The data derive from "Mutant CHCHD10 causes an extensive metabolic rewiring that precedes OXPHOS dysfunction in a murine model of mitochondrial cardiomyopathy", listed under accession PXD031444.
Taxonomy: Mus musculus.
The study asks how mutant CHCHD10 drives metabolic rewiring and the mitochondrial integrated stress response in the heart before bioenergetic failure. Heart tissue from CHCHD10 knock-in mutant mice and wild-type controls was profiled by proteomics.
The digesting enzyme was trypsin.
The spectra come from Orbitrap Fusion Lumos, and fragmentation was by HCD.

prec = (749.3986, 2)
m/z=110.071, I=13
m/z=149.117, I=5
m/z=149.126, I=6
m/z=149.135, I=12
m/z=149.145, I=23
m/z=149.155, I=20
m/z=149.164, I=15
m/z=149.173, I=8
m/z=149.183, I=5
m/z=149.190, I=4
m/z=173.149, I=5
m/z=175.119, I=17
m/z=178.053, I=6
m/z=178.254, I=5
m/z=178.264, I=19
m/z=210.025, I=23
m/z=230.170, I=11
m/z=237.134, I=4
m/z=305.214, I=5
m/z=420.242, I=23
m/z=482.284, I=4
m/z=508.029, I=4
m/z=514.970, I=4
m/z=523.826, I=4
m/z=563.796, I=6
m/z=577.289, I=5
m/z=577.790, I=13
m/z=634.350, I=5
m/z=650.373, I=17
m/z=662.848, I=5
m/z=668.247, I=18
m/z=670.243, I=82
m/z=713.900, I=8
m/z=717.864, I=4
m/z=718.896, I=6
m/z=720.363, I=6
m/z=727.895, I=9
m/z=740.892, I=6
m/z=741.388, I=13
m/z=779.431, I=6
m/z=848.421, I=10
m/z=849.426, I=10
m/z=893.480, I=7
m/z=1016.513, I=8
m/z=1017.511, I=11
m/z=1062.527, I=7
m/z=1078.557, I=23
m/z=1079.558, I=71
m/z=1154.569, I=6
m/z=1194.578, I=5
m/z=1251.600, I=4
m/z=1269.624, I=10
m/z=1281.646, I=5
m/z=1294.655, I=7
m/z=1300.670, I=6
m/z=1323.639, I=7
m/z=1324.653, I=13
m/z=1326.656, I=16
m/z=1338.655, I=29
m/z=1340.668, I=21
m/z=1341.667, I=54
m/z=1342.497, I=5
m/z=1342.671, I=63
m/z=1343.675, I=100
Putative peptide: (tmtpro)-DWNQPAHVAR, probability 90%
Molecular formula: C60[13C]7H101N19[15N]2O18
Theoretical neutral mass: 1496.7809 Da
Precursor mass error: +1.2 ppm
Bonds covered: 6 of 9
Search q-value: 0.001
Protein: Protein 4.2 (Epb42, P49222)
Taxon: Mus musculus
Measured neutral mass: 1496.783 Da
Stretches of unproven order: W2-N3, P5-A6, V8-A9
Matched peaks:
m/z=110.071, I=13, label=imm(H)
m/z=149.117, I=5, label=?
m/z=149.126, I=6, label=?
m/z=149.135, I=12, label=?
m/z=149.145, I=23, label=?
m/z=149.155, I=20, label=?
m/z=149.164, I=15, label=?
m/z=149.173, I=8, label=?
m/z=149.183, I=5, label=?
m/z=149.190, I=4, label=?
m/z=173.149, I=5, label=?
m/z=175.119, I=17, label=y1
m/z=178.053, I=6, label=?
m/z=178.254, I=5, label=?
m/z=178.264, I=19, label=?
m/z=210.025, I=23, label=?
m/z=230.170, I=11, label=?
m/z=237.134, I=4, label=?
m/z=305.214, I=5, label=tag ion
m/z=420.242, I=23, label=b1
m/z=482.284, I=4, label=y4
m/z=508.029, I=4, label=?
m/z=514.970, I=4, label=?
m/z=523.826, I=4, label=?
m/z=563.796, I=6, label=?
m/z=577.289, I=5, label=b7++
m/z=577.790, I=13, label=?
m/z=634.350, I=5, label=?
m/z=650.373, I=17, label=y6
m/z=662.848, I=5, label=?
m/z=668.247, I=18, label=?
m/z=670.243, I=82, label=?
m/z=713.900, I=8, label=?
m/z=717.864, I=4, label=?
m/z=718.896, I=6, label=?
m/z=720.363, I=6, label=b3
m/z=727.895, I=9, label=?
m/z=740.892, I=6, label=precursor-NH3++
m/z=741.388, I=13, label=?
m/z=779.431, I=6, label=?
m/z=848.421, I=10, label=b4
m/z=849.426, I=10, label=b4 iso1
m/z=893.480, I=7, label=?
m/z=1016.513, I=8, label=b6
m/z=1017.511, I=11, label=b6 iso1
m/z=1062.527, I=7, label=?
m/z=1078.557, I=23, label=y9
m/z=1079.558, I=71, label=?
m/z=1154.569, I=6, label=?
m/z=1194.578, I=5, label=?
m/z=1251.600, I=4, label=?
m/z=1269.624, I=10, label=?
m/z=1281.646, I=5, label=?
m/z=1294.655, I=7, label=?
m/z=1300.670, I=6, label=?
m/z=1323.639, I=7, label=?
m/z=1324.653, I=13, label=?
m/z=1326.656, I=16, label=?
m/z=1338.655, I=29, label=?
m/z=1340.668, I=21, label=?
m/z=1341.667, I=54, label=?
m/z=1342.497, I=5, label=?
m/z=1342.671, I=63, label=?
m/z=1343.675, I=100, label=?